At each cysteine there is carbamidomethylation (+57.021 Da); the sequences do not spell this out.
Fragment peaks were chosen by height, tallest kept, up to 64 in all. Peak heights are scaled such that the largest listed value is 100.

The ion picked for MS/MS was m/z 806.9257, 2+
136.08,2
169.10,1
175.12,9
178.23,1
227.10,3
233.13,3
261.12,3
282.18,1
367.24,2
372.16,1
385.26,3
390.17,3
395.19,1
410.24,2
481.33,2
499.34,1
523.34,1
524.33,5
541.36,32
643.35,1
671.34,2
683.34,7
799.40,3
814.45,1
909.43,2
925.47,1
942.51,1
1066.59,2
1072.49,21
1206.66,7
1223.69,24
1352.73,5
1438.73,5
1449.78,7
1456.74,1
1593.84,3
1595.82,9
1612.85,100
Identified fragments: 175.12 (y1); 541.36 (y4); 814.45 (y7); 942.51 (y8); 1223.69 (y11); 1352.73 (y12); 1449.78 (y13); 261.12 (b2); 390.17 (b3); 671.34 (b6); 799.40 (b7); 1072.49 (b10); 1438.73 (b13); 523.34 (y4-H2O); 524.33 (y4-NH3); 1206.66 (y11-NH3); 372.16 (b3-H2O); 233.13 (a2); 643.35 (a6); 1612.85 (prec); 169.10 (int. PA); 227.10 (int. PE); 282.18 (int. PAL); 367.24 (int. PLR); 395.19 (int. PEPA); 410.24 (int. PALQ); 136.08 (imm. Y)
Proposed sequence: YPEPALQSADPLRR
Assignment confidence: 99%
Modified residues: none; Formula: C71H113N21O22; Monoisotopic mass: 1611.8369 Da; Mass error: -0.0 ppm; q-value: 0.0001; Protein: Pyrimidodiazepine synthase-like (LOC113501099, A0A7E5WB72); Organism: Trichoplusia ni; Measured neutral mass: 1611.837 Da

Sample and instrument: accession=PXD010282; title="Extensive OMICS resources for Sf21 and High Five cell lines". Species in the dataset: Spodoptera frugiperda and Trichoplusia ni. The sample: strain: High Five; material: cells; extract: tryptic peptides, high pH reversed-phase prefractionated; method: MaxQuant Andromeda peak list, HCD FTMS. Proteins were cut into peptides with trypsin. Peaks come from MaxQuant's processed lists, in which most multiply charged fragments are given as 1+.